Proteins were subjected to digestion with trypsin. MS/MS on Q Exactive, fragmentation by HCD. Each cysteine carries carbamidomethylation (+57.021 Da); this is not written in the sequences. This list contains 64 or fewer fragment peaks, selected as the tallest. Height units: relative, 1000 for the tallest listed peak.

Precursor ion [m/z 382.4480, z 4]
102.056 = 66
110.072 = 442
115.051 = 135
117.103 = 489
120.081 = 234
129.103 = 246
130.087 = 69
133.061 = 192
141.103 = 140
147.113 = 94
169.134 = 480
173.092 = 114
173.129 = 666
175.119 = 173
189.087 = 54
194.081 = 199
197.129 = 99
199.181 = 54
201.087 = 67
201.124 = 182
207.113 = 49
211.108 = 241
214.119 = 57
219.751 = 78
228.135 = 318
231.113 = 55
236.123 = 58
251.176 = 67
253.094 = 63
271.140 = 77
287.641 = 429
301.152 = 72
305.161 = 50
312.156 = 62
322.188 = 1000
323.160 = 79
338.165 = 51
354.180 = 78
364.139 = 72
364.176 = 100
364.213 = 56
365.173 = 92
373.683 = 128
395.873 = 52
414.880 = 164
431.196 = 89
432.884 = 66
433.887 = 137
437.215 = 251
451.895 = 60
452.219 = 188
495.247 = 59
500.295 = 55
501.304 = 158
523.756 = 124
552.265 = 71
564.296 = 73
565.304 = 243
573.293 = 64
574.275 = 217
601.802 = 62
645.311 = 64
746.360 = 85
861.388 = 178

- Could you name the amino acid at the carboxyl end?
  R, arginine.

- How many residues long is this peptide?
  12 residues.

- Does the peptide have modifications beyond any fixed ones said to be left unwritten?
  Yes, it carries a diglycine remnant of ubiquitin on K5.

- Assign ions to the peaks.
  175.119: y1 +R
322.188: y2 +F
437.215: y3 +D
574.275: y4 +H
287.641: y4++
645.311: y5 +A
323.160: y5++
746.360: y6 +T
373.683: y6++
861.388: y7 +D
431.196: y7++
552.265: y8++ +K(+114.04)
601.802: y9++ +V
433.887: y10+++ +P
228.135: b2 +VQ
305.161: y2-NH3
365.173: y6-NH3++
211.108: b2-NH3
169.134: internal PV-CO
173.092: internal TA
197.129: internal PV
253.094: internal HD
110.072: Imm-H
120.081: Imm-F

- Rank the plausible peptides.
  1. VQPVK(+114.04)DTAHDFR (near certain, 99%)

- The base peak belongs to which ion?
  The peak at m/z 322.188 comes from y2, that is, the last 2 residues (FR), charge 1+.

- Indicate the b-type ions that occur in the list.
  b2.

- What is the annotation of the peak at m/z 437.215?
  The ion y3 accounts for m/z 437.215: the last 3 residues (DFR), charge 1+.

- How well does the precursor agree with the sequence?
  Referenced to the computed m/z of 382.4482, the error is -0.6 ppm.